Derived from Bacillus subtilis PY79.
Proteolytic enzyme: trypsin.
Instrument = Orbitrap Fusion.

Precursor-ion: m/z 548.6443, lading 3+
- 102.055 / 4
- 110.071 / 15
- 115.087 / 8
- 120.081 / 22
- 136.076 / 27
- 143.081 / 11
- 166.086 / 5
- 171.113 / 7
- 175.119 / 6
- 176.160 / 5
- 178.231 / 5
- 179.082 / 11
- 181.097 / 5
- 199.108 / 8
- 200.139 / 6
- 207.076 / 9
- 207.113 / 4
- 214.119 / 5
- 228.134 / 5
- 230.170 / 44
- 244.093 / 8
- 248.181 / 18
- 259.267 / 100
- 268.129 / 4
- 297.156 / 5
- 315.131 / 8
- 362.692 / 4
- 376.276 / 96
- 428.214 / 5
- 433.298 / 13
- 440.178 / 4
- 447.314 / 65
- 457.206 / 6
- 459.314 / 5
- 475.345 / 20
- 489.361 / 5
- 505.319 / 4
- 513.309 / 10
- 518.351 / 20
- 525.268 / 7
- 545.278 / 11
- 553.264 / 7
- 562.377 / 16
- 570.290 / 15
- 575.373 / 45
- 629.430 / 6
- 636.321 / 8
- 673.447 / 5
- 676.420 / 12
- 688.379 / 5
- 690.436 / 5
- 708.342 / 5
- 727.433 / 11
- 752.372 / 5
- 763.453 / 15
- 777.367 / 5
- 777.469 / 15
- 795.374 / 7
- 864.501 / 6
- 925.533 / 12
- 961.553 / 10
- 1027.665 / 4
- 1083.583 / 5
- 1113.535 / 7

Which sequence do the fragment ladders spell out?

Precursor m/z 548.6443 at 3+ works out to 1642.911 Da neutral mass.

For the y series, read from the C-terminus and start from water plus a proton (19.018):
y1 376.276: +357.258 = K(+229.16)
y2 447.314: +71.038 = A
y3 518.351: +71.037 = A
y4 575.373: +57.022 = G
y5 676.420: +101.047 = T
y6 763.453: +87.033 = S
y7 864.501: +101.048 = T
y8 961.553: +97.052 = P
Mass difference, last y ion to MH+: 682.37 = unidentified residues

b ions in order from the N-terminus, measured from a proton (1.007):
b2 143.081: +142.074 = tentatively A + A
b3 214.119: +71.038 = A
b5 457.206: +243.087 = a gap that fits D + Q, or E + N, or G + W (order open)
b6 570.290: +113.084 = L/I

b 570.290 plus y 961.553 differs from the neutral mass plus two protons by 113.08 = L/I

Partial sequence: [142.074 Da]A[243.087 Da]LLPTSTGAAK[TMT6plex]. Leu and Ile weigh the same, so both are written L.

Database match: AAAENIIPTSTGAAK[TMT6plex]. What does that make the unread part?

- AA: calculated 142.074, observed 142.074
- EN: calculated 243.086, observed 243.087
The whole peptide comes to 1642.909 Da, against 1642.911 measured.

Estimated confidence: almost certain, 99%
Peak assignments: Imm-E = 102.055, a2+ = 115.087, b2+ = 143.081, b3+ = 214.119, tag ion = 230.170, AEN internal = 315.131, y1+ = 376.276, AENI internal = 428.214, b5-NH3+ = 440.178, y2+ = 447.314, b5+ = 457.206, y3+ = 518.351, b6-NH3+ = 553.264, b6+ = 570.290, y4+ = 575.373, y5+ = 676.420, y6+ = 763.453, y7+ = 864.501, y8+ = 961.553